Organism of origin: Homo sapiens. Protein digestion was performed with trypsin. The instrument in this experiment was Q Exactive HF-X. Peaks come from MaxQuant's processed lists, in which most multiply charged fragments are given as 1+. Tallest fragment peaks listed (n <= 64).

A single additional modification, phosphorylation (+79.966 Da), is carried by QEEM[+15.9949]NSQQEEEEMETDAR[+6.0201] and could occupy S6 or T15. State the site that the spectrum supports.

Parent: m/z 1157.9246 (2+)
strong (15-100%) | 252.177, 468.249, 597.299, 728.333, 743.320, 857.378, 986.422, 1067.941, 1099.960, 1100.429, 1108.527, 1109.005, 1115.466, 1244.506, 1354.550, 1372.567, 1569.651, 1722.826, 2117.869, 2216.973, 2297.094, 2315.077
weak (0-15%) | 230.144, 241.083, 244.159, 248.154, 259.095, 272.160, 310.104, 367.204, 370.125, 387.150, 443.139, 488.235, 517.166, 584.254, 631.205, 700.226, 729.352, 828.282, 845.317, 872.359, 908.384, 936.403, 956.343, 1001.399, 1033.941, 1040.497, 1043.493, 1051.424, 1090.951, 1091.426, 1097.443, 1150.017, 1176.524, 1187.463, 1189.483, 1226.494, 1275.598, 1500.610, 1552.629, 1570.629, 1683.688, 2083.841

Looking at y8 at 986.422, y9 at 1115.466 and y10 at 1244.506, the match is with S6, not with T15. The position is S6, as in QEEM[+15.9949]NS[+79.9663]QQEEEEMETDAR[+6.0201].

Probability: 0.99
Annotation: 252.177 is y2, 367.204 is y3, 468.249 is y4, 597.299 is y5, 728.333 is y6, 857.378 is y7, 986.422 is y8, 1115.466 is y9, 1244.506 is y10, 1372.567 is y11, 1500.610 is y12, 387.150 is b3, 1097.443 is y9-H2O, 1226.494 is y10-H2O, 1354.550 is y11-H2O, 1569.651 is y13-H3PO4, 1683.688 is y14-H3PO4, 956.343 is y15-NH3++, 241.083 is b2-NH3, 370.125 is b3-NH3, 517.166 is b4-NH3, 631.205 is b5-NH3, 845.317 is b7-H3PO4